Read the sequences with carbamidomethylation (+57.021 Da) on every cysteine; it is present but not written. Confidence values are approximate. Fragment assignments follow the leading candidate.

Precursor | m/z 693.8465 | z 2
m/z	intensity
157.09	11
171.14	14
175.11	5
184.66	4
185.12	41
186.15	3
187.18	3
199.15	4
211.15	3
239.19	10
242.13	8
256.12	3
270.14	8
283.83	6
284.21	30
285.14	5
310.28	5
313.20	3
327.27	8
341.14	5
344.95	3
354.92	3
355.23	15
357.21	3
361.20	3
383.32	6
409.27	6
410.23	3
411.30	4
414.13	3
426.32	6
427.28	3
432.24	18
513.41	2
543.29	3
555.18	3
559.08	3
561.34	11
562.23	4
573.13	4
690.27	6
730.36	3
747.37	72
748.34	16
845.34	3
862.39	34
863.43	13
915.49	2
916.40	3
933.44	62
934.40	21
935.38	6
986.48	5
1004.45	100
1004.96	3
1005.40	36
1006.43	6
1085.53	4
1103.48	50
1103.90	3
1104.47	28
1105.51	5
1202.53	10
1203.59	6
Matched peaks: y1 175.11, y3 361.20, y4 432.24, y5 561.34, y6 690.27, y7 747.37, y8 862.39, y9 933.44, y10 1004.45, y11 1103.48, y12 1202.53, b2 185.12, b3 284.21, b4 383.32, y4-H2O 414.13, y7-NH3 730.36, y8-NH3 845.34, y9-H2O 915.49, y9-NH3 916.40, y10-H2O 986.48, y11-H2O 1085.53, a3 256.12, a4 355.23, a5 426.32, y1-H2O or a2 157.09, y5 M+1 562.23, y7 M+1 748.34, y8 M+1 863.43, y9 M+1 934.40, y12 M+1 1203.59
Putative peptide: ALVVAADGEEAGER
How sure: very strong
Lower-ranked matches: -
PTMs: none
Elemental formula: C57H95N17O23
Intensity explained: 73%
Bond coverage: 11 of 13
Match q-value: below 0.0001
Taxon: Trichodesmium erythraeum
Order taken from the database: A1-L2, G12-E13

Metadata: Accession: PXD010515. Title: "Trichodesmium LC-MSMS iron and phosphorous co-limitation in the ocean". Taxonomy: Trichodesmium erythraeum IMS101. The sample: strain: IMS101. Protein cleavage by trypsin. Measured on Orbitrap Fusion. Fragment tolerance: 0.5 m/z.